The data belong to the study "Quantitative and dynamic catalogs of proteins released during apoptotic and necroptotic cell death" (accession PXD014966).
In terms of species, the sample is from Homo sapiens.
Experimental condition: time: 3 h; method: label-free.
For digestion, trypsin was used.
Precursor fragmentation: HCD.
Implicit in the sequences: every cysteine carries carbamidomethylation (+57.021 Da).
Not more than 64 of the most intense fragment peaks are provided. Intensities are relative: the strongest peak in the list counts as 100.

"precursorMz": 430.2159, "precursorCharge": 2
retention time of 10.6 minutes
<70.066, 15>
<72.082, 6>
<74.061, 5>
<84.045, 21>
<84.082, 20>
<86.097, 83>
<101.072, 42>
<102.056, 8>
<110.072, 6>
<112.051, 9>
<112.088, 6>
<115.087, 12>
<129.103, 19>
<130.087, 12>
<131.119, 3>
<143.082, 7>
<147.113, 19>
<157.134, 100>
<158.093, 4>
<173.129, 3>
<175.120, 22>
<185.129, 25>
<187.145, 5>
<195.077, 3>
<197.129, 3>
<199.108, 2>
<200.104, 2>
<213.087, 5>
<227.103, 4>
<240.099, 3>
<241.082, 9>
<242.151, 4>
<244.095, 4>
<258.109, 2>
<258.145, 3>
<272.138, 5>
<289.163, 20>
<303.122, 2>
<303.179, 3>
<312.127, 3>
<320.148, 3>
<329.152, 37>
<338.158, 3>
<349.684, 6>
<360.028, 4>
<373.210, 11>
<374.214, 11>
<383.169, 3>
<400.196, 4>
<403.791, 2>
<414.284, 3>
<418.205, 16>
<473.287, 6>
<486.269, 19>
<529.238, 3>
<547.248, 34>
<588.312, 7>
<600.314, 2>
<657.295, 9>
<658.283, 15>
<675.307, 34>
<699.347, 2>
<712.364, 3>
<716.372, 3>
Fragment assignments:
mz,ion
175.120,y1 +R
289.163,y2 +N
418.205,y3 +E
547.248,y4 +E
675.307,y5 +Q
338.158,y5++
185.129,b2 +AL
158.093,y1-NH3
272.138,y2-NH3
400.196,y3-H2O
529.238,y4-H2O
657.295,y5-H2O
658.283,y5-NH3
329.152,y5-H2O++
157.134,a2
240.099,int(QE-H2O)
242.151,int(LQ)
244.095,int(EN)
258.109,int(QE)
84.045,E-H2O immonium
86.097,L/I immonium
101.072,Q immonium
102.056,E immonium
112.088,R-NH3 immonium
Rank 1: ALQEENR (99%)
Molecular formula: C34H58N12O14 | Theoretical neutral mass: 858.4195 Da | Mass error: -2.7 ppm | Matched intensity: 65% | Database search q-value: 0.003 | Source protein: Coiled-coil domain-containing protein 6 (CCDC6, Q16204) | Taxon: Homo sapiens | Precursor neutral mass: 858.417 Da